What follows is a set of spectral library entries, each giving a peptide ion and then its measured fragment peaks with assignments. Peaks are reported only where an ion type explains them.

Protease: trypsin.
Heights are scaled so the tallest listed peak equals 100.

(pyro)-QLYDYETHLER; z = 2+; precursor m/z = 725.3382
136.075	100	immonium Y
175.119	17	y1
197.128	9	a2
279.098	28	internal-YD
293.113	5	internal-YE
304.158	16	y2
360.190	3	a3
388.187	11	b3
417.247	19	y3
503.211	33	b4
554.307	28	y4
655.351	69	y5
766.383	3	y6-H2O
784.395	58	y6
947.457	67	y7
1033.426	4	b8
1044.466	7	y8-H2O
1062.485	47	y8
1207.541	5	y9-H2O
1225.548	21	y9
Conf.: 0.99